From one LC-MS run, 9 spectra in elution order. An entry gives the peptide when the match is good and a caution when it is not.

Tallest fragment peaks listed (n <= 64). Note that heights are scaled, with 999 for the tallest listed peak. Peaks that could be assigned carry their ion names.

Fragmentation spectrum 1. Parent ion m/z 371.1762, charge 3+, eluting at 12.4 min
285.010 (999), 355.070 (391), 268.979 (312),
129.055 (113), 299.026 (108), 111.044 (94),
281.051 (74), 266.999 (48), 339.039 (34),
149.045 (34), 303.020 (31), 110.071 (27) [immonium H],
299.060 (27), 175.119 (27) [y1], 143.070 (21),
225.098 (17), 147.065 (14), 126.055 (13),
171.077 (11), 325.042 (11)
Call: ESASHPNVDR
ID confidence: about even

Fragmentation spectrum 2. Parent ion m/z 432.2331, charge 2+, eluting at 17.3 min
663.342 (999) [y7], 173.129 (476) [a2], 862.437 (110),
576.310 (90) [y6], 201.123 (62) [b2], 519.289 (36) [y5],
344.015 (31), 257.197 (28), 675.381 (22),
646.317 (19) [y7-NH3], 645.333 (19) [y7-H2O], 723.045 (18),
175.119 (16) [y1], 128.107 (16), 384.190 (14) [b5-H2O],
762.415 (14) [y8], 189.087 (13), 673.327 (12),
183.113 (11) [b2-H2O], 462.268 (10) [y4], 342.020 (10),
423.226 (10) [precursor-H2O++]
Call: TVSGGISSR
ID confidence: almost certain
Explained intensity: 87%
Source protein: Receptor-type tyrosine-protein phosphatase beta (PTPRB, P23467)

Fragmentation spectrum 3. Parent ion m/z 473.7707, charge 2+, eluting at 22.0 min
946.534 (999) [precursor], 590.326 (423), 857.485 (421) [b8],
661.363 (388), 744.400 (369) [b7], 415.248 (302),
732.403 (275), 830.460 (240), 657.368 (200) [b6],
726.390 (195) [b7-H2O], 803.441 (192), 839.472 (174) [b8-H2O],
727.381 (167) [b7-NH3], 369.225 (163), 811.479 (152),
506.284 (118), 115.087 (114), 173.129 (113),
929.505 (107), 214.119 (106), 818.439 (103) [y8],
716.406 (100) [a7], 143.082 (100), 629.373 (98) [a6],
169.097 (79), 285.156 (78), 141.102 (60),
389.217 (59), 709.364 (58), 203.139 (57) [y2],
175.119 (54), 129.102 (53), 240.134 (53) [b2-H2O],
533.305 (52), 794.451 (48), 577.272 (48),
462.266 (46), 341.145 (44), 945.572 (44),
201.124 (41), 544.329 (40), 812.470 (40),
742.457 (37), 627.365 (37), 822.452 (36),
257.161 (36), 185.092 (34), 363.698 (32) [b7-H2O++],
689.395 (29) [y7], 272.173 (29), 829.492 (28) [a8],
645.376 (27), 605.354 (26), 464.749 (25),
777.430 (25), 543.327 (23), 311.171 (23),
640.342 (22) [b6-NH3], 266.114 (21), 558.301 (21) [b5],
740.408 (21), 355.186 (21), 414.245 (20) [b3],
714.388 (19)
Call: KERSGVSLA
ID confidence: almost certain
Explained intensity: 43%
Likely interfering peptide: DPAGVHPPR, 2+, precursor 473.25. Ions: y1 (175.119), y2 (272.173), b4 (341.145), y3 (369.225), y4 (506.284), b6 (577.272), y5 (605.354), y8 (830.460)

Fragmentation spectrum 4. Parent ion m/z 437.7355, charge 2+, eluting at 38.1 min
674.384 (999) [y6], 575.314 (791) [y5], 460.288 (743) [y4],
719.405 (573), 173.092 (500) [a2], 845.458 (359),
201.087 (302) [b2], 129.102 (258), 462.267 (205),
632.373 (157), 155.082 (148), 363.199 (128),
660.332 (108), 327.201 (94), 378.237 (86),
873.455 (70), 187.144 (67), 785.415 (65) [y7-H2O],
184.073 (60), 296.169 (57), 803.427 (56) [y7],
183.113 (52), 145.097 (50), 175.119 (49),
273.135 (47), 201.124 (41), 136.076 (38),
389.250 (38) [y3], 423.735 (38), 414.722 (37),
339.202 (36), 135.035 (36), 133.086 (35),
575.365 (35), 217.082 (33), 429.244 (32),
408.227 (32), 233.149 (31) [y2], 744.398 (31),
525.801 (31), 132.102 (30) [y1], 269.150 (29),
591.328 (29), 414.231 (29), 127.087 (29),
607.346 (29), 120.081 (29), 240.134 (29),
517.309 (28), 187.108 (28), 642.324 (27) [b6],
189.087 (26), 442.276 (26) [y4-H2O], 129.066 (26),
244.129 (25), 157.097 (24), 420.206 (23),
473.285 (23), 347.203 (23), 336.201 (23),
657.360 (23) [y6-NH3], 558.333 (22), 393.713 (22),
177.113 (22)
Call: AEVDARTL
ID confidence: almost certain
Explained intensity: 51%
Source protein: SH2 domain-containing protein 3C (SH2D3C, Q8N5H7)

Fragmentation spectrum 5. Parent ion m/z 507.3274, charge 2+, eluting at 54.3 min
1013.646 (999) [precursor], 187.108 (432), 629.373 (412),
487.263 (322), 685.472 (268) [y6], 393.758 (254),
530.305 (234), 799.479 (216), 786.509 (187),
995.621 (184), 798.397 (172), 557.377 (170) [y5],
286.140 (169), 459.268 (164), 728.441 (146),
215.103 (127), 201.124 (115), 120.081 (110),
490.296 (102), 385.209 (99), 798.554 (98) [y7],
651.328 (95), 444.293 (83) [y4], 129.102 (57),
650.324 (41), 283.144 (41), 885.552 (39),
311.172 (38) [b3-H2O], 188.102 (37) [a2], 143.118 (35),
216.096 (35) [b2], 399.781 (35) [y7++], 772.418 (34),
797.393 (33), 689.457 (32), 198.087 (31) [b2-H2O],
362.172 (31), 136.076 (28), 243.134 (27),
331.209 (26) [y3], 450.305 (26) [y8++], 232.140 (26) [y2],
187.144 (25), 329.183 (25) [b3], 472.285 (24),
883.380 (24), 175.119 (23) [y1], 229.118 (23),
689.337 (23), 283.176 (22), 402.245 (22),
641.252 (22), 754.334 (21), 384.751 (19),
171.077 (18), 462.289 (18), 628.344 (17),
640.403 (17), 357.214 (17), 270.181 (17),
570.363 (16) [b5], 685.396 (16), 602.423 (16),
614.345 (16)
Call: NTIKLIVGR
ID confidence: highly likely
Explained intensity: 31%
Likely interfering peptide: DVAVVAGGLGR, 2+, precursor 507.29. Ions: b2 (215.103), b3 (286.140), b4 (385.209), y4 (402.245), y5 (459.268), y6 (530.305), y7 (629.373), y8 (728.441), y9 (799.479)

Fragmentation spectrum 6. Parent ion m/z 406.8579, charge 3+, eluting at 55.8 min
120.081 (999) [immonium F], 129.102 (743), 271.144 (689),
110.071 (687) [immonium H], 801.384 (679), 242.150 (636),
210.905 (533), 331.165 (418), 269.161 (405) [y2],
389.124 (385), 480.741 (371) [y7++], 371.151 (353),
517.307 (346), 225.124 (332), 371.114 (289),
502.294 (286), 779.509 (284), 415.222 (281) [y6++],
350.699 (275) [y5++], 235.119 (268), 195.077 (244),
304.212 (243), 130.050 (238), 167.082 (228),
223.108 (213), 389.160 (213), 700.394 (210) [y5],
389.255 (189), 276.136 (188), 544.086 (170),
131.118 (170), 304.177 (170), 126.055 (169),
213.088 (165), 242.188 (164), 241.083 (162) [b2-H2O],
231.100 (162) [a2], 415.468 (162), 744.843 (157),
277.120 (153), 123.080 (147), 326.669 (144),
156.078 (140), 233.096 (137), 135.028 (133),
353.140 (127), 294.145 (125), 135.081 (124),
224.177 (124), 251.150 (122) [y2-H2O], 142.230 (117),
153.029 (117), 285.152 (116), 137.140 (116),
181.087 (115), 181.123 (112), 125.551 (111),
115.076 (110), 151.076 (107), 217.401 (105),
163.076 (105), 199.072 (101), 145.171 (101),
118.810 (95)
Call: EEMEFRQHL
ID confidence: almost certain
Explained intensity: 23%
Source protein: Zinc finger matrin-type protein 3 (ZMAT3, Q9HA38)

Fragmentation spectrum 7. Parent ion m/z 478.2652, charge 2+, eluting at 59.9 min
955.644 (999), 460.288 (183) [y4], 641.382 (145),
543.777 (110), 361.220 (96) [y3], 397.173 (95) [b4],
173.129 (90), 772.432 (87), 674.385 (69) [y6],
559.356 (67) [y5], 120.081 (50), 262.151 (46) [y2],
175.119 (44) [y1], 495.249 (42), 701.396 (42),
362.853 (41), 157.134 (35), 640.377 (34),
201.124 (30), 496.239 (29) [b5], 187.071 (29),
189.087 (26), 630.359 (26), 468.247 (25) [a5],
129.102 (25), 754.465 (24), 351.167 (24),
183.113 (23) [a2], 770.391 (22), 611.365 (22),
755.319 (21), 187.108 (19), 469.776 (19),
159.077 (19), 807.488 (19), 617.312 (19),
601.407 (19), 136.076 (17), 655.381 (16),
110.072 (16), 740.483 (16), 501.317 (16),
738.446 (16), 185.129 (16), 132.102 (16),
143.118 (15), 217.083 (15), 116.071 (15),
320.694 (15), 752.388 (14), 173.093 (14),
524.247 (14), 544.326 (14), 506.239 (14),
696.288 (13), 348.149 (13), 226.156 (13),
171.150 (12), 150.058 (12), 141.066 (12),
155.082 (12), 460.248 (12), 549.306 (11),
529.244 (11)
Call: [Gln->pyro-Glu]-QVADVVVSR
ID confidence: almost certain
Explained intensity: 22%
Source protein: Fatty acid synthase (FASN, P49327)

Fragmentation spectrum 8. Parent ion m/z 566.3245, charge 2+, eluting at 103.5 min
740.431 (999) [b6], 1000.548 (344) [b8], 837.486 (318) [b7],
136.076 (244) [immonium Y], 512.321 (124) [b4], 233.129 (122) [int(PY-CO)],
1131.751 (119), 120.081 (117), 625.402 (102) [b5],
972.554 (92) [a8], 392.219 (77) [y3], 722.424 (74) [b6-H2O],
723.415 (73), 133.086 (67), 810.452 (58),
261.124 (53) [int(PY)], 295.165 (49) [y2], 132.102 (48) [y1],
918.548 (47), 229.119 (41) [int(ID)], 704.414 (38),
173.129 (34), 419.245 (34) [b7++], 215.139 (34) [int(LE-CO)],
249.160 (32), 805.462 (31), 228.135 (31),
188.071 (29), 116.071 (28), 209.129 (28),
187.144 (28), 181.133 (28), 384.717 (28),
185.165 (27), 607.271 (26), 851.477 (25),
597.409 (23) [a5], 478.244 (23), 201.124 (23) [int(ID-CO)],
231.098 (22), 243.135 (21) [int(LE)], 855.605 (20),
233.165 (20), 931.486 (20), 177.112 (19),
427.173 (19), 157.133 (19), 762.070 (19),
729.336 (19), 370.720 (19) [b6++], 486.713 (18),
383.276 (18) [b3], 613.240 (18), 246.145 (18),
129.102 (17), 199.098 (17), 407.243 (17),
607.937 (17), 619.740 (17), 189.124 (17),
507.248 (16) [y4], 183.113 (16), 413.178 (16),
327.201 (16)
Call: RLLEIDPYL
ID confidence: almost certain
Explained intensity: 69%
Source protein: 1,4-alpha-glucan-branching enzyme (GBE1, Q04446)

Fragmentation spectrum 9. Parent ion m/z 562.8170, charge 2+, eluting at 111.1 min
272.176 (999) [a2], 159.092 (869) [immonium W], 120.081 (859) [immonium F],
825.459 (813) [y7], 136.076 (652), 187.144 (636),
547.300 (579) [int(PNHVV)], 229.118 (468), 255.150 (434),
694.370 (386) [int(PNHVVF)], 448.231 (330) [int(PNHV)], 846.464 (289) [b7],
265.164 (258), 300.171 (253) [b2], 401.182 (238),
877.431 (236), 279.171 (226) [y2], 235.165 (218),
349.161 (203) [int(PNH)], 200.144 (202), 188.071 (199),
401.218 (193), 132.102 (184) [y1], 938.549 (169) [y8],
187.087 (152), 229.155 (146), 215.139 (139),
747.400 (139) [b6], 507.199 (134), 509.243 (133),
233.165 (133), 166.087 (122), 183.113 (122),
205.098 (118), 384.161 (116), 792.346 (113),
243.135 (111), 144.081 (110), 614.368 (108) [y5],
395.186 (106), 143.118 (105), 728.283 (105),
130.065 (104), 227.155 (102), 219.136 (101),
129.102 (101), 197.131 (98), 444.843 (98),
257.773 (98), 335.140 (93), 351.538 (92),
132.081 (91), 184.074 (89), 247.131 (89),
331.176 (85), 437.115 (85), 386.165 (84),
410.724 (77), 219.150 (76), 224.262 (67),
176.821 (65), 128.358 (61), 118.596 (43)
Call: WLPNHVVFL
ID confidence: almost certain
Explained intensity: 46%
Source protein: Nuclear pore complex protein Nup88 (NUP88, Q99567)

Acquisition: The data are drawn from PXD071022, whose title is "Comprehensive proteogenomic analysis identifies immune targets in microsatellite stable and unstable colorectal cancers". The biological material was derived from Homo sapiens. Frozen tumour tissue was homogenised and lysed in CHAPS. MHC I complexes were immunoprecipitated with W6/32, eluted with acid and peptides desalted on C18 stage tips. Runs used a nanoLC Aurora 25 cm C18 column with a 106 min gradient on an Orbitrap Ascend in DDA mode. Experimental condition: material: primary tumor tissue (colon); clinical group: colorectal adenocarcinoma; extract: HLA class I peptides (W6/32 immunoprecipitation). Take into account that no protease digestion was applied to these peptides. Tandem mass spectra were obtained on Orbitrap Ascend.